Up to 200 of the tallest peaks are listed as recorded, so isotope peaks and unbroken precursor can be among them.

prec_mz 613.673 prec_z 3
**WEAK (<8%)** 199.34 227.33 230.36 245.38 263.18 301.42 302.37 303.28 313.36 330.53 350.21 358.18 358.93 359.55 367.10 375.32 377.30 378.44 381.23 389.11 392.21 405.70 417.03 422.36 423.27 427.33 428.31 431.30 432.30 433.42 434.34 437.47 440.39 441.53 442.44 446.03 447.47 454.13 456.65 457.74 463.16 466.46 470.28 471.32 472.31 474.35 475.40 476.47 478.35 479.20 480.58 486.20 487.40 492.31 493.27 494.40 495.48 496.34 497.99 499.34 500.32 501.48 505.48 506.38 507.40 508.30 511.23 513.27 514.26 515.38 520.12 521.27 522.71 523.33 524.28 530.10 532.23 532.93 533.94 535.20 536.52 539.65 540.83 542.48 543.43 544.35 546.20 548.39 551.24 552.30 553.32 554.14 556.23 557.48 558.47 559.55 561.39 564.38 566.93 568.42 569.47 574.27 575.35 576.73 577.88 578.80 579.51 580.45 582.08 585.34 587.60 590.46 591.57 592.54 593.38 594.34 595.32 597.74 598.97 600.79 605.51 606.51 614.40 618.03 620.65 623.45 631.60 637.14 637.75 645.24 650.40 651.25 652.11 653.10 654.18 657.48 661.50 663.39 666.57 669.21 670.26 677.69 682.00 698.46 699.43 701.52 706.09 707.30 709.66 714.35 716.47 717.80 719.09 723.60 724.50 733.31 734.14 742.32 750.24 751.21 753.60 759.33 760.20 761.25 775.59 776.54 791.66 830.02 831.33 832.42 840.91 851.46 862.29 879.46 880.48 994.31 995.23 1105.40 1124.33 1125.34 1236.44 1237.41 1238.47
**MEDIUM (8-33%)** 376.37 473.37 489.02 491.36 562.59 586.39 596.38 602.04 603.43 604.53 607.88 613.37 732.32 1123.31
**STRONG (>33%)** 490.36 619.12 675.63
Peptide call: (tmt)-AWSGTFDELLNK(tmt) [confident]
Modified residues: a TMT 6/10/11-plex tag on the N-terminus and a TMT 6/10/11-plex tag on K12
Theoretical neutral mass: 1837.9980 Da
Matched intensity: 64%
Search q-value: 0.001
Protein's organism: Mus musculus
Precursor neutral mass: 1837.997 Da
Labelled peaks: y(3)++ = 302.37 | y(1) = 376.37 | y(1) 13C = 377.30 | y(2)-NH3 = 473.37 | y(2)-NH3 13C = 474.35 | b(2) = 487.40 | b(7)-H2O++ = 489.02 | y(2) = 490.36 | y(2) 13C = 491.36 | b(7)++ = 497.99 | b(8)-H2O++ = 553.32 | b(8)++ = 562.59 | y(3)-NH3 = 586.39 | y(3) = 603.43 | y(3) 13C = 604.53 | p-H2O+++ = 607.88 | b(9)++ = 619.12 | b(10)-H2O++ = 666.57 | b(10)++ = 675.63 | b(5) or b(11)++ = 732.32 | b(6) = 879.46 | b(6) 13C = 880.48 | b(8) = 1123.31 | b(8) 13C = 1124.33 | b(9) = 1236.44 | b(9) 13C = 1237.41

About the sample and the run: The sample analysed here came from Mus musculus. The sample: strain: C2C12; material: myoblast cells; treatment: APEX-galectin-1 proximity labeling; extract: streptavidin enrichment of biotinylated proteins. The proteins were cleaved with trypsin. The fragmentation method was CID, and the measurements were made on Orbitrap Fusion. Fragment masses are of low resolution, good to about 0.5 m/z.